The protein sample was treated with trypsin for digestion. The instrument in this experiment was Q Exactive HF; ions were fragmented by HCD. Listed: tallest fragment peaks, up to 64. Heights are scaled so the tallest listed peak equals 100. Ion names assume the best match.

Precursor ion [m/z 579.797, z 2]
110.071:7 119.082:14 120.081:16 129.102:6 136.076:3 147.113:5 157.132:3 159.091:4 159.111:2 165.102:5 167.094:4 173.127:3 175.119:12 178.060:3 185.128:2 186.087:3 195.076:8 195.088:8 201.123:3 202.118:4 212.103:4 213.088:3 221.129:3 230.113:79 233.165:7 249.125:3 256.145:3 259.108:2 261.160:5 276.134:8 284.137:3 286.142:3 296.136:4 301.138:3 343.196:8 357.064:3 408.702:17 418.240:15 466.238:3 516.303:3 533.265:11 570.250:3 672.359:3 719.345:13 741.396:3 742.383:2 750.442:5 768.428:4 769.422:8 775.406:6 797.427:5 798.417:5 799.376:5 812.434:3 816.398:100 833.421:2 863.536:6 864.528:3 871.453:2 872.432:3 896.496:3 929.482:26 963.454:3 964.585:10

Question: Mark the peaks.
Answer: y1 +R 175.119, y4 +SVG 418.240, y5 +D 533.265, y6 +W 719.345, y7 +P 816.398, y7 2+ 408.702, y8 +L 929.482, b2 +TQ 230.113, b3 +L 343.196, y7-NH3 799.376, b2-H2O 212.103, b2-NH3 213.088, a2 202.118, internal PW-CO 256.145, internal PW 284.137, imm(W) 159.091

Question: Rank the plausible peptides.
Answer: TQLPWDSVGR, almost certain, 99%